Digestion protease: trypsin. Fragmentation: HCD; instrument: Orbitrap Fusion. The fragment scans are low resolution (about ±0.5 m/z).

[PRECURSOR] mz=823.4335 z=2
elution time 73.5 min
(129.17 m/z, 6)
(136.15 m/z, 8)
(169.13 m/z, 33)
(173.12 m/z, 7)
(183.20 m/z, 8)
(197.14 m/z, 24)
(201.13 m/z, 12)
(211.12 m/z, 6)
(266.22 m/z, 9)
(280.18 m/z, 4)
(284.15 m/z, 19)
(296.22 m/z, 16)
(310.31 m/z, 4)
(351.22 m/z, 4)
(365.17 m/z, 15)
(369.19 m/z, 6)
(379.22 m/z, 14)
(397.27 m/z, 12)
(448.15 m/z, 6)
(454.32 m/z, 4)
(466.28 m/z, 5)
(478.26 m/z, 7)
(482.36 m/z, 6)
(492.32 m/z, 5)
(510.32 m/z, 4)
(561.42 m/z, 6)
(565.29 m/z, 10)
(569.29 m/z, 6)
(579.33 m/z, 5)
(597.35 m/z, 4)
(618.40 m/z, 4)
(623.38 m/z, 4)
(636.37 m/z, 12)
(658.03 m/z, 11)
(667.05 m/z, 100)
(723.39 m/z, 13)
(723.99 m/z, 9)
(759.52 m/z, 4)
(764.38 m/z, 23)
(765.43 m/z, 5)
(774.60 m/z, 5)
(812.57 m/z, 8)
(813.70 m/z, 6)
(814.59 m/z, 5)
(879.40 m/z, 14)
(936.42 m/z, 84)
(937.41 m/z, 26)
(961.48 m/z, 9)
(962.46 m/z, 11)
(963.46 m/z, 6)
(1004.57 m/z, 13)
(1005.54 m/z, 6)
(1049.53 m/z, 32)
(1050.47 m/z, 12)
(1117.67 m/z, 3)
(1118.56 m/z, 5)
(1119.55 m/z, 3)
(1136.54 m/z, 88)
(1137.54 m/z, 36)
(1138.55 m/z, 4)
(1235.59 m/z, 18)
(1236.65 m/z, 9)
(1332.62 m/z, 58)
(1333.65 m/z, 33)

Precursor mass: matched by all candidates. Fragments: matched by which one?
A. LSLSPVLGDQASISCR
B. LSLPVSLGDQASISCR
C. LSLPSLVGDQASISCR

Option B. Matched b and y fragment ions: 14 for A, 17 for B and 13 for C.

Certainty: high
Fragment ions: [(173.12, "a_2"), (183.20, "b_2-H2O"), (201.13, "b_2"), (296.22, "b_3-H2O"), (365.17, "y_3"), (478.26, "y_4"), (482.36, "a_5"), (492.32, "b_5-H2O"), (510.32, "b_5"), (565.29, "y_5"), (579.33, "b_6-H2O"), (597.35, "b_6"), (636.37, "y_6"), (658.03, "y_13-H2O++"), (667.05, "y_13++"), (723.39, "y_14++"), (764.38, "y_7"), (765.43, "y_7 isotope"), (879.40, "y_8"), (936.42, "y_9"), (937.41, "y_9 isotope"), (1049.53, "y_10"), (1050.47, "y_10 isotope"), (1118.56, "y_11-H2O"), (1136.54, "y_11"), (1137.54, "y_11 isotope"), (1235.59, "y_12"), (1236.65, "y_12 isotope"), (1332.62, "y_13"), (1333.65, "y_13 isotope")]